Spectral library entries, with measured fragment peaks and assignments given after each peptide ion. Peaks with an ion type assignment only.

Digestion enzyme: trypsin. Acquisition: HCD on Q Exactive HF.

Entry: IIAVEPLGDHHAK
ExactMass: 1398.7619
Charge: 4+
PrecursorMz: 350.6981
data:
  102.055: 647  # imm E
  110.072: 446  # imm H
  129.102: 615  # y1-H2O+
  130.086: 288  # y1-NH3+
  143.118: 411  # int. AV-CO
  147.113: 500  # y1+
  157.134: 986  # int. IA-CO
  171.113: 181  # int. AV
  183.149: 610  # int. PL-CO
  185.128: 318  # int. IA
  199.180: 718  # a2+
  201.123: 159  # y2-NH3+
  209.103: 116  # int. HA
  211.144: 98  # int. PL
  218.150: 162  # y2+
  227.175: 827  # b2+
  229.118: 87  # int. VE
  246.637: 210  # y4++
  275.124: 141  # int. HH
  292.156: 120  # y8+++
  298.213: 999  # b3+
  310.116: 99  # int. GDH
  323.657: 237  # y6-H2O++
  332.662: 327  # y6++
  355.207: 199  # y3+
  369.285: 154  # a4+
  380.197: 169  # y7-H2O++
  389.203: 225  # y7++
  397.280: 115  # b4+
  413.239: 91  # int. IAVE
  437.729: 217  # y8++
  447.172: 93  # int. GDHH
  492.262: 194  # y4+
  646.303: 129  # y6-H2O+
  664.314: 382  # y6+
  777.398: 216  # y7+
Confidence: 99%

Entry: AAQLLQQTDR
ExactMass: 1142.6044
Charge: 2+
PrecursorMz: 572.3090
data:
  101.071: 887  # imm Q
  115.086: 389  # a2+
  143.081: 364  # b2+
  158.092: 83  # y1-NH3+
  175.119: 562  # y1+
  200.103: 308  # int. AQ
  214.155: 148  # int. QL-CO
  230.114: 147  # int. QT
  242.149: 114  # int. QL
  271.139: 754  # b3+
  290.146: 79  # y2+
  313.187: 84  # int. AQL
  356.228: 87  # a4+
  384.224: 241  # b4+
  391.192: 197  # y3+
  492.268: 325  # y8-H2O++
  497.306: 88  # b5+
  519.251: 394  # y4+
  629.297: 80  # y5-H2O+
  630.285: 186  # y5-NH3+
  647.308: 874  # y5+
  743.363: 48  # y6-NH3+
  760.391: 999  # y6+
  856.446: 46  # y7-NH3+
  873.478: 749  # y7+
  984.506: 120  # y8-NH3+
  1001.534: 113  # y8+
Confidence: 99%

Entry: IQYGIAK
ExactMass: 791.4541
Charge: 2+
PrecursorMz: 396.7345
data:
  101.071: 79  # imm Q
  129.102: 999  # y1-H2O+
  130.086: 277  # y1-NH3+
  136.076: 936  # imm Y
  147.113: 497  # y1+
  200.139: 154  # y2-H2O+
  218.149: 436  # y2+
  225.123: 216  # b2-NH3+
  242.150: 232  # b2+
  331.233: 57  # y3+
  334.177: 164  # int. YGI
  349.150: 79  # int. QYG
  388.254: 209  # y4+
  405.215: 74  # b3+
  445.207: 127  # b4-NH3+
  551.318: 788  # y5+
  662.350: 410  # y6-NH3+
  679.375: 249  # y6+
Confidence: 99%

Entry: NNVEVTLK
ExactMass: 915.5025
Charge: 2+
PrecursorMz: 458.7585
data:
  102.055: 268  # imm E
  129.102: 825  # y1-H2O+
  130.086: 511  # y1-NH3+
  147.113: 972  # y1+
  212.066: 570  # b2-NH3+
  229.093: 799  # b2+
  260.197: 525  # y2+
  311.136: 189  # b3-NH3+
  312.156: 153  # int. EVT-H2O
  328.160: 253  # b3+
  330.164: 136  # int. EVT
  361.245: 670  # y3+
  571.345: 429  # y5-H2O+
  589.355: 999  # y5+
  688.422: 713  # y6+
  785.446: 152  # y7-NH3+
Confidence: 99%

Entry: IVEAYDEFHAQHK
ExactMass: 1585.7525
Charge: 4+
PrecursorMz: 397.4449
data:
  102.055: 36  # imm E
  110.072: 244  # imm H
  120.081: 321  # imm F
  129.102: 195  # y1-H2O+
  130.086: 101  # y1-NH3+
  136.076: 999  # imm Y
  147.113: 132  # y1+
  185.165: 290  # a2+
  213.159: 210  # b2+
  284.172: 36  # y2+
  300.154: 30  # int. VEA
  310.667: 84  # y5++
  342.204: 130  # b3+
  384.200: 55  # y6++
  408.140: 72  # int. YDE
  413.242: 37  # b4+
  439.713: 64  # y7-H2O++
  483.266: 91  # y4+
  497.725: 31  # y8-NH3++
  506.233: 85  # y8++
  506.735: 89  # y8++ isotope
Confidence: 99%

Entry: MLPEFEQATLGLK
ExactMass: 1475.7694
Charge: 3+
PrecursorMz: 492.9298
data:
  102.055: 101  # imm E
  104.053: 86  # imm M
  120.081: 999  # imm F
  129.102: 157  # y1-H2O+
  147.113: 97  # y1+
  217.137: 354  # a2+
  245.133: 63  # b2+
  317.220: 97  # y3+
  374.169: 59  # int. PEF
  430.299: 57  # y4+
  531.352: 199  # y5+
  602.386: 89  # y6+
  730.447: 77  # y7+
Confidence: 99%